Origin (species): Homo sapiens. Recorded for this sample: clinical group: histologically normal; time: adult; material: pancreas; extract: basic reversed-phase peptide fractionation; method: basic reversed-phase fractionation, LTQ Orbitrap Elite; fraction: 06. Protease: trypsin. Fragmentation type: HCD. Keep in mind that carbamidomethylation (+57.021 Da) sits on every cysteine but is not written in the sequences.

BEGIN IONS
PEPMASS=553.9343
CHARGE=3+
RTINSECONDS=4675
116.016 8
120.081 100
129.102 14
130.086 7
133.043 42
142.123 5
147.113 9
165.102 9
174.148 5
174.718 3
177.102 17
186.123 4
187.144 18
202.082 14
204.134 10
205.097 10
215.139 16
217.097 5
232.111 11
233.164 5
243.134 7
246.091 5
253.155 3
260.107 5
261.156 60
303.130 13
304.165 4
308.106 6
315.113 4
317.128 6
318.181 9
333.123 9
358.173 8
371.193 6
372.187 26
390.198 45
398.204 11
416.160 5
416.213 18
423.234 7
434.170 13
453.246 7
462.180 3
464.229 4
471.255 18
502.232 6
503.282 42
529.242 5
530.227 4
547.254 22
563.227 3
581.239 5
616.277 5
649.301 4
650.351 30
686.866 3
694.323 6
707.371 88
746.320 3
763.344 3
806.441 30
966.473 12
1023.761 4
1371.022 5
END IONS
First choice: ITSNMFCVGFLEGGK, probability 0.60; else ITNSMFCVGFLEGGK, probability 0.40
Another sequence also explains some of the peaks.
Annotation (best match): y1 (147.113) | y2 (204.134) | y3 (261.156) | y4 (390.198) | y5 (503.282) | y6 (650.351) | y7 (707.371) | y8 (806.441) | y9 (966.473) | b2 (215.139) | b4 (416.213) | b5 (547.254) | b6 (694.323) | y1-H2O (129.102) | y1-NH3 (130.086) | y2-H2O (186.123) | y4-H2O (372.187) | b4-H2O (398.204) | b5-H2O (529.242) | b5-NH3 (530.227) | a2 (187.144) | GF-CO internal (177.102) | SN internal (202.082) | GF internal (205.097) | CV-CO internal (232.111) | LE internal (243.134) | NM internal (246.091) | CV internal (260.107) | TSN internal (303.130) | VGF internal (304.165) | FC internal (308.106) | SNM-H2O internal (315.113) | CVG internal (317.128) | GFL internal (318.181) | SNM internal (333.123) | TSNM internal (434.170) | Imm-F (120.081) | Imm-C(cam) (133.043)